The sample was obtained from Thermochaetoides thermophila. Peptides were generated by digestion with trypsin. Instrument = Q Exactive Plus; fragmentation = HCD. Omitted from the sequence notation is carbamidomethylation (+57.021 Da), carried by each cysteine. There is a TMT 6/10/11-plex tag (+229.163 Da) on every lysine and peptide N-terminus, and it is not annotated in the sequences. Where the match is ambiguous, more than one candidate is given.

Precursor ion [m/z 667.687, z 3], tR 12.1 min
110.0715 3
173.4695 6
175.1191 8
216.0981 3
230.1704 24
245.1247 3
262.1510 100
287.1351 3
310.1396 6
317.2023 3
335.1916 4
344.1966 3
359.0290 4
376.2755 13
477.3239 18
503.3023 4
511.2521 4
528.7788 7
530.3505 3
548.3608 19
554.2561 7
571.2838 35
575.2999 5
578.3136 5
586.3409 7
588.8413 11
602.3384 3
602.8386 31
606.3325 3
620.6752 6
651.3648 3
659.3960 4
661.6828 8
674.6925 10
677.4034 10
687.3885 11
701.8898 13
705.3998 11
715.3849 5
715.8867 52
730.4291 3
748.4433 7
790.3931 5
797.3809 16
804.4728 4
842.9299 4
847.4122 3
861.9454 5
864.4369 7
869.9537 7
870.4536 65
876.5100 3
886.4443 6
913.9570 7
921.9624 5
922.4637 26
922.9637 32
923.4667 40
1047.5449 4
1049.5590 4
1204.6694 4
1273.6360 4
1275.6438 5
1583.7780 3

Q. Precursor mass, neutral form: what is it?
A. Result 2000.039 Da; calc: (m/z − 1.00728) × 3.

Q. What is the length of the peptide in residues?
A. 15 residues long.

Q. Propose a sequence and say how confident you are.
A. SSGNSQGKPEPPDSR, 0.99

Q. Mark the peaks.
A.
* 175.1191 = y1
* 216.0981 = SQ internal
* 230.1704 = tag ion
* 245.1247 = y2-NH3
* 262.1510 = y2
* 310.1396 = PPD internal
* 317.2023 = b1
* 554.2561 = y5-NH3
* 571.2838 = y5
* 575.2999 = b4
* 602.8386 = b8 2+
* 606.3325 = y9 2+
* 651.3648 = b9 2+
* 661.6828 = precursor-H2O 3+
* 715.8867 = b10 2+
* 790.3931 = b6
* 797.3809 = y7
* 842.9299 = y14 2+
* 847.4122 = b7
* 861.9454 = b13-NH3 2+
* 870.4536 = b13 2+
* 1204.6694 = b8